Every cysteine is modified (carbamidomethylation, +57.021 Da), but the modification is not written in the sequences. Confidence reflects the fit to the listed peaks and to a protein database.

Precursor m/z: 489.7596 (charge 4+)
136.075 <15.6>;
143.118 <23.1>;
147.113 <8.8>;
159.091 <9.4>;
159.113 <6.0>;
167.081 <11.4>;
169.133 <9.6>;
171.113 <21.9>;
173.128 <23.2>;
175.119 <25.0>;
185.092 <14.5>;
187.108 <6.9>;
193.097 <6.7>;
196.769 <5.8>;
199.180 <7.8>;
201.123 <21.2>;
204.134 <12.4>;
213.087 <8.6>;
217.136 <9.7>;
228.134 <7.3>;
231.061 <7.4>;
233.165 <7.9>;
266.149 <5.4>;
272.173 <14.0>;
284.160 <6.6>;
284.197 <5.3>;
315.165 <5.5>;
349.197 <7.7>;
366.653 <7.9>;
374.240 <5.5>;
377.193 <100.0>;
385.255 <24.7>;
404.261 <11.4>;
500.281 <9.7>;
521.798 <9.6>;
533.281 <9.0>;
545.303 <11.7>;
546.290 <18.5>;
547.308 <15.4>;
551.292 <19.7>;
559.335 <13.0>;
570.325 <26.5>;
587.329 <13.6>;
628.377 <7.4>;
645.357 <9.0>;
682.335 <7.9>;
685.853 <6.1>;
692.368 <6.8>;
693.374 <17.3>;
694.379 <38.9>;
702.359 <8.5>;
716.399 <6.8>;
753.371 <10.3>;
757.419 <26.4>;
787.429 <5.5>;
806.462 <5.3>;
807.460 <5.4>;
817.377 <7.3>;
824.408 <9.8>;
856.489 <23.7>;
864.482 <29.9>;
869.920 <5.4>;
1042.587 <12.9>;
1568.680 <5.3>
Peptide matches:
1. RYGPLDDPSVVEKDLPR, 0.99
Modified residues: none
Calculated monoisotopic mass: 1955.0112 Da
Precursor mass error: -1.0 ppm
Backbone bonds with an ion: 13 of 16
Source protein: Glutathione peroxidase (A0A8J9RWX6)
Organism: Dicentrarchus labrax
Neutral mass: 1955.009 Da
Residues the ladder does not order: R1-Y2, P4-L5, S9-V10
Fragment ions: 175.12 (y1); 272.17 (y2); 385.26 (y3); 500.28 (y4); 628.38 (y5); 757.42 (y6); 856.49 (y7); 1042.59 (y9); 521.80 (y9(2+)); 570.33 (y10(2+)); 546.29 (y15(3+)); 377.19 (b3); 587.33 (b5); 702.36 (b6); 817.38 (b7); 349.20 (a3); 559.34 (a5); 159.11 (internal SV-CO); 167.08 (internal PS-H2O); 185.09 (internal PS); 187.11 (internal SV); 213.09 (internal DP); 231.06 (internal DD); 266.15 (internal PSV-H2O); 284.16 (internal PSV); 136.08 (imm Y)

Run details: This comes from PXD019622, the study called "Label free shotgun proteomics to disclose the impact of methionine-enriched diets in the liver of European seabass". The sample derives from Dicentrarchus labrax. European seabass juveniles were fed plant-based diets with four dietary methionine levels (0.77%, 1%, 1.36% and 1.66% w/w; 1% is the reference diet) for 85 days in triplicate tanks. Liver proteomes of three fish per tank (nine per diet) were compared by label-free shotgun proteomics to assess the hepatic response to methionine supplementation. Conditions of this sample: material: liver; time: 85 days of feeding. The peptides come from proteins digested with trypsin. MS instrument: Q Exactive.